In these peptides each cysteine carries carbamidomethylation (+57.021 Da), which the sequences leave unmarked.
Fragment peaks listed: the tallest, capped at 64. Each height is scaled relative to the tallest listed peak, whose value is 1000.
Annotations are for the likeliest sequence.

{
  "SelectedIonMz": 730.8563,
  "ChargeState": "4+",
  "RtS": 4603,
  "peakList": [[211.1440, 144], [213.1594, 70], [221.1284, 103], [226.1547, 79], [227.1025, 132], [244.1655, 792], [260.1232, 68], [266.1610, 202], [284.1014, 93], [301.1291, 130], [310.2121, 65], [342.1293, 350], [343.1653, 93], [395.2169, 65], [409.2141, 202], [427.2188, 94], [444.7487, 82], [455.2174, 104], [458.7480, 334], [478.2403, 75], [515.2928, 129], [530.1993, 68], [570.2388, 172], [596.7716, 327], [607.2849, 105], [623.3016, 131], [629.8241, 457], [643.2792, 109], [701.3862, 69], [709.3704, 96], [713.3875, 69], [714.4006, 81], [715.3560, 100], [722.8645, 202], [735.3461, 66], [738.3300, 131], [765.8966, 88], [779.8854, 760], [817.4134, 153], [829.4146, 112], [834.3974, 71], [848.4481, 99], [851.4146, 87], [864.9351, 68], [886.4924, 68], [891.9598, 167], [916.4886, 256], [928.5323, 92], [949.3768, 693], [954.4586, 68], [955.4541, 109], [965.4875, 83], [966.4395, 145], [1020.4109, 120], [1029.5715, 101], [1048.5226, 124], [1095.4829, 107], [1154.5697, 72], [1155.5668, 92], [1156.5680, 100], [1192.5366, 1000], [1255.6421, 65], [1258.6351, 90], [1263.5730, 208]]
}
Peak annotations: y2 +PK = 244.1655; y5 +TYD = 623.3016; y6 +D = 738.3300; y7 +I = 851.4146; y8 +D = 966.4395; y9 +E = 1095.4829; y10 +P = 1192.5366; y10^2 = 596.7716; y11 +A = 1263.5730; b2 +HK = 266.1610; b4 +PD = 478.2403; b5 +E = 607.2849; b7 +PL = 817.4134; b7^2 = 409.2141; b8 +V = 916.4886; b8^2 = 458.7480; b9 +L = 1029.5715; b9^2 = 515.2928; b12 +GGD = 1258.6351; b12^2 = 629.8241; b13^2 +W = 722.8645; b14^2 +N = 779.8854; b15^2 +V = 829.4146; b16^2 +A = 864.9351; y2-H2O = 226.1547; internal-PL = 211.1440; internal-LV = 213.1594; internal-EP = 227.1025; internal-WN = 301.1291; internal-PLV = 310.2121; internal-PDE = 342.1293; internal-PEDID = 570.2388
First choice: HKPDEPLVLGGDWNVAPEDIDTYDPK
Match probability: 99%
Close rivals: n/a
Molecular formula: C131H194N32O44
Calculated monoisotopic mass: 2919.3927 Da
Matched intensity: 68%
Protein: Exodeoxyribonuclease III (BHS09_25950, A0AAE6G365)
Taxon: Myxococcus xanthus

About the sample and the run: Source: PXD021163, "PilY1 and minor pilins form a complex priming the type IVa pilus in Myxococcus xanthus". Species of origin: Myxococcus xanthus DK 1622. Recorded for this sample: strain: DK1622 derivative. The proteins had been digested by trypsin. The data come from Q Exactive.